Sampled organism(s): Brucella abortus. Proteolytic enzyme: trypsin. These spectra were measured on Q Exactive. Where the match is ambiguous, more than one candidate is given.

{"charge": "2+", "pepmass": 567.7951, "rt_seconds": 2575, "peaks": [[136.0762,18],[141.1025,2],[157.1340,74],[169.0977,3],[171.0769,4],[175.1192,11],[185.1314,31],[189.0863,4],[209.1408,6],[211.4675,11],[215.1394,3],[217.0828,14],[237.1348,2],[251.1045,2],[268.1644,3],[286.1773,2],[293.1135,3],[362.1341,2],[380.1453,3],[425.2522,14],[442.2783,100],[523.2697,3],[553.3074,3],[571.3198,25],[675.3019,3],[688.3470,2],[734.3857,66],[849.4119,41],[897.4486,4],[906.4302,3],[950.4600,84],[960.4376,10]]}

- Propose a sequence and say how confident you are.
  1. ALTDYEPGLR, probability 99%

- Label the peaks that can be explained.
  175.1192: y1, 442.2783: y4, 571.3198: y5, 734.3857: y6, 849.4119: y7, 950.4600: y8, 185.1314: b2, 286.1773: b3, 425.2522: y4-NH3, 553.3074: y5-H2O, 523.2697: y9-H2O^2+, 268.1644: b3-H2O, 675.3019: b6-H2O, 157.1340: a2, 189.0863: internal TD-CO, 215.1394: internal LT, 217.0828: internal TD, 293.1135: internal YE, 362.1341: internal TDY-H2O, 380.1453: internal TDY, 136.0762: imm. Y

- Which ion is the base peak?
  m/z 442.2783 is due to y4, that is, the last 4 residues (PGLR), charge 1+.

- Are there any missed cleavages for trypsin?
  Zero missed sites.

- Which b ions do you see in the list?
  b2 and b3.

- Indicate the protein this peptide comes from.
  Small ribosomal subunit protein uS9 (rpsI, Q57DW2), residues 114 to 123.